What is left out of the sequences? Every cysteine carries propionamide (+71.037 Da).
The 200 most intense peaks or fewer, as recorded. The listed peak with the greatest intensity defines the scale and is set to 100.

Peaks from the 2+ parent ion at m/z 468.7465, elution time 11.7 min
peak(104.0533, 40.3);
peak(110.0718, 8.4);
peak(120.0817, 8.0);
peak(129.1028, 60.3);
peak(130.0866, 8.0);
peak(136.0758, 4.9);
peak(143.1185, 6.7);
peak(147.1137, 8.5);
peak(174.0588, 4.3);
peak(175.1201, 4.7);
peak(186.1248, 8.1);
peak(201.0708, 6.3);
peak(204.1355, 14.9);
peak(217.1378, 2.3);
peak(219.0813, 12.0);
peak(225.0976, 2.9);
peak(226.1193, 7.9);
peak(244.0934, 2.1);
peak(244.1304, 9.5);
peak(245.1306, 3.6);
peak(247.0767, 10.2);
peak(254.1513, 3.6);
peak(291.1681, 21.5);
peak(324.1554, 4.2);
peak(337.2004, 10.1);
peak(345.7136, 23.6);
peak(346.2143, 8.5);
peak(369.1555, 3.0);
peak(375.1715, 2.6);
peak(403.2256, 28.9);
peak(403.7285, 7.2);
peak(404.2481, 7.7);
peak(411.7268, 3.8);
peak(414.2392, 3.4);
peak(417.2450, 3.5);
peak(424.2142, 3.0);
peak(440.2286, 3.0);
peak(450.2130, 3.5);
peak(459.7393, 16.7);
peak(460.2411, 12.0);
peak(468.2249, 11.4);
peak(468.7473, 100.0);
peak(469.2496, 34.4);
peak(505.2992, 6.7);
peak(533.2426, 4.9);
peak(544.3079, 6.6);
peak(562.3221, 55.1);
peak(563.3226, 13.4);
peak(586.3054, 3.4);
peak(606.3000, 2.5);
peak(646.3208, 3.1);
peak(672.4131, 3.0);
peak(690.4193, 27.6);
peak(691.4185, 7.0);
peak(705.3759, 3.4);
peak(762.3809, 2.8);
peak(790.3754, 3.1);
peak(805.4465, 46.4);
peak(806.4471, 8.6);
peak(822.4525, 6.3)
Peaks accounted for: precursor^2+ at 468.7473; y1-H2O at 129.1028; y6 at 562.3221; y8 at 805.4465; Imm-M at 104.0533; precursor^2+ 13C at 469.2496; y8^2+ at 403.2256; y7 at 690.4193; y7^2+ at 345.7136; y3 at 291.1681; precursor-H2O^2+ at 459.7393; y2 at 204.1355; y6 13C at 563.3226; a2 at 219.0813; precursor-H2O^2+ 13C at 460.2411; b2 at 247.0767; y7-NH3^2+ at 337.2004; internal DK at 244.1304; y8 13C at 806.4471; y7^2+ 13C at 346.2143; y1 at 147.1137; y2-H2O at 186.1248; y1-NH3 at 130.0866; y4 at 404.2481; y8^2+ 13C at 403.7285; y7 13C at 691.4185; y5 at 505.2992; y6-H2O at 544.3079; b5 at 533.2426; b6 at 646.3208; b8 at 790.3754; y7-H2O at 672.4131; a8 at 762.3809; b3 at 375.1715
Likeliest peptide: MDKGTISGK
Estimated confidence: 99%
Modified residues: none | Backbone bonds with an ion: 8 of 8 | Source protein: Aspartyl/glutamyl-tRNA(Asn/Gln) amidotransferase subunit B (gatB, A0A1M6ITQ7) | Position in protein: 382-390 | Measured neutral mass: 935.478 Da | Peptide ends: one end was not made by the enzyme

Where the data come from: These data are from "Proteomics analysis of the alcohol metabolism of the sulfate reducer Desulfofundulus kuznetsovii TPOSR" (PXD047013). Organism: Desulfofundulus sp. TPOSR. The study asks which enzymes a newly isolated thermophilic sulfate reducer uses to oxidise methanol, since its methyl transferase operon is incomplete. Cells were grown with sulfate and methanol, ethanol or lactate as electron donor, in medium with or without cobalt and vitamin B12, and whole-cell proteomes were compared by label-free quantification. Recorded for this sample: strain: TPOSR (DSM 110707); genome: GCF_011393055.1; material: cells; treatment: lactate (20 mM) as electron donor; time: mid-exponential phase. The sample was digested using trypsin. Spectra were acquired by HCD fragmentation; the instrument was Orbitrap Exploris 480.